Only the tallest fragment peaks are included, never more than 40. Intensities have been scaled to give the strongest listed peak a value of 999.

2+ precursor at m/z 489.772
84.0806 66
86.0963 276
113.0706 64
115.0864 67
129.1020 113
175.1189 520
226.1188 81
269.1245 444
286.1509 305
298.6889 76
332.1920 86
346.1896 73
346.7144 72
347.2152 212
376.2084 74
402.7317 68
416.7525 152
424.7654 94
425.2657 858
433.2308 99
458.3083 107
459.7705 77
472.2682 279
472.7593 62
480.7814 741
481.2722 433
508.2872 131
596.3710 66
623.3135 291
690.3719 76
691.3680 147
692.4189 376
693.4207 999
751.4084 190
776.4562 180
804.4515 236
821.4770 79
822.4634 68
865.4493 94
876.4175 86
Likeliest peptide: INKDVYAR (near certain, 99%)
Mods: none
Formula: C43H71N13O13
Theoretical neutral mass: 977.5294 Da
Intensity explained: 20%
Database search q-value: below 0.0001
From protein: Eukaryotic translation initiation factor 3 subunit G (TGME49_294670, A0A125YLN3)
Protein positions: 67-74
Organism: Toxoplasma gondii
Precursor neutral mass: 977.529 Da
Ions assigned: K-17 immonium at 84.0806, L/I immonium at 86.0963, y1 at 175.1189, y6^2+ at 376.2084, y7^2+ at 433.2308, y4 at 508.2872, y5 at 623.3135, y6 at 751.4084, y7 at 865.4493

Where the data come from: The sample originates from Toxoplasma gondii ME49. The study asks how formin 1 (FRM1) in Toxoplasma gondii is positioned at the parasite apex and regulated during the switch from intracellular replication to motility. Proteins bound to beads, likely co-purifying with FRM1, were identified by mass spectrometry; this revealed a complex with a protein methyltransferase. Digestion enzyme: trypsin. Mass spectrometer used: Orbitrap Eclipse.